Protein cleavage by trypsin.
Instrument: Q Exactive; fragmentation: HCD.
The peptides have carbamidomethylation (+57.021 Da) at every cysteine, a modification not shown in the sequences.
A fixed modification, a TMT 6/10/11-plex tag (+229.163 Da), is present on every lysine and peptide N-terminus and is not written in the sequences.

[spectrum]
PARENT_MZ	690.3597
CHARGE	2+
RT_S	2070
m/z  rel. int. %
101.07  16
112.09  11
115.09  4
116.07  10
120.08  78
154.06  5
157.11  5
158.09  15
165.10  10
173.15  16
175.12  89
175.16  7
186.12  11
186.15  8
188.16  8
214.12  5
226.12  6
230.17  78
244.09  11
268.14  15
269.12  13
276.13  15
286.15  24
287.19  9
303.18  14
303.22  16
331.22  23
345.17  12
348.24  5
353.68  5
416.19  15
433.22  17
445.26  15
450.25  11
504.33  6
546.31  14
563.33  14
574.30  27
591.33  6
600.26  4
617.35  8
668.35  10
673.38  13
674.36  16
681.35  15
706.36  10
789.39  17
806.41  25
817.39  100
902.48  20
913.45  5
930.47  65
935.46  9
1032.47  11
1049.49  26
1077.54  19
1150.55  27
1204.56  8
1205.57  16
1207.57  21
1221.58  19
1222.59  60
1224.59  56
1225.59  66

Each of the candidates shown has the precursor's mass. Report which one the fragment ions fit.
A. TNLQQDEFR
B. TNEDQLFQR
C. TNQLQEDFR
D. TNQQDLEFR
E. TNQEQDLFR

B = TNEDQLFQR.

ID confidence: near certain, 99%
Fragment annotation: [(101.07, "Imm-Q"), (112.09, "Imm-R-NH3"), (120.08, "Imm-F"), (157.11, "y1-H2O"), (158.09, "y1-NH3"), (175.12, "y1"), (230.17, "intact tag"), (244.09, "internal-NE"), (276.13, "internal-FQ"), (286.15, "y2-NH3"), (303.18, "y2"), (303.22, "a1"), (331.22, "b1"), (433.22, "y3-NH3"), (445.26, "b2"), (450.25, "y3"), (546.31, "a3"), (563.33, "y4"), (574.30, "b3"), (674.36, "y5-NH3"), (681.35, "prec-H2O(2+)"), (789.39, "y6-NH3"), (806.41, "y6"), (817.39, "b5"), (902.48, "a6"), (913.45, "b6-NH3"), (930.47, "b6"), (935.46, "y7"), (1032.47, "y8-NH3"), (1049.49, "y8"), (1077.54, "b7")]